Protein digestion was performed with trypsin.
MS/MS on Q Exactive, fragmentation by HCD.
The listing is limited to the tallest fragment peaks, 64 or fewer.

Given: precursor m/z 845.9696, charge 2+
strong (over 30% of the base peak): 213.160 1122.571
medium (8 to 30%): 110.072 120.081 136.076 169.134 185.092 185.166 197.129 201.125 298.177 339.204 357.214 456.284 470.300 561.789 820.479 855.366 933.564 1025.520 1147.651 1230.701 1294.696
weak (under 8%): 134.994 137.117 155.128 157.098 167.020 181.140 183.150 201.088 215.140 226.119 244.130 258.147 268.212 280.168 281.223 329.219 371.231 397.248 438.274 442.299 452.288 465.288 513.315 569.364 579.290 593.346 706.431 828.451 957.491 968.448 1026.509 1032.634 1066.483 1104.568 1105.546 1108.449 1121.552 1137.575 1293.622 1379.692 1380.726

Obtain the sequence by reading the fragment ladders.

The precursor at m/z 845.9696 with charge 2+ has a neutral mass of 1689.925 Da.

y ions: C-terminus first, starting mass water plus a proton (19.018):
y1 181.140: +162.122 = R(+6.02)
y? 465.288: +284.148 = possibly Q + R
y? 593.346: +128.058 = Q
y? 706.431: +113.085 = L/I
y? 820.479: +114.048 = N
y? 933.564: +113.085 = L/I
y? 1032.634: +99.070 = V
y? 1147.651: +115.017 = D
y? 1294.696: +147.045 = M(+15.99)
From the last y ion to the intact peptide (MH+): 396.24 = residues left unassigned

Stepping through the b ions from the N-terminus, beginning from a proton (1.007):
b2 185.092: +184.085 = possibly P + S
b3 298.177: +113.085 = L/I
b4 397.248: +99.071 = V

Combined: [184.085 Da]LVM(ox)DVLNLQ[284.148 Da]R(+6). These steps give only the mass of each gap. L stands for leucine or isoleucine, which have the same mass.

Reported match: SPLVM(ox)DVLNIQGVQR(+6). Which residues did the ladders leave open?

SP weighs 184.085, for the gap of 184.085.
GVQ weighs 284.148, for the gap of 284.148.
Peptide mass: 1689.918 Da (calculated).

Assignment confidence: 99%
Fragment annotation:
- 157.098: a2
- 181.140: y1
- 185.092: b2
- 280.168: b3-H2O
- 298.177: b3
- 397.248: b4
- 465.288: y4
- 593.346: y5
- 706.431: y6
- 820.479: y7
- 933.564: y8
- 1032.634: y9
- 1147.651: y10
- 1230.701: y11-CH4SO
- 1294.696: y11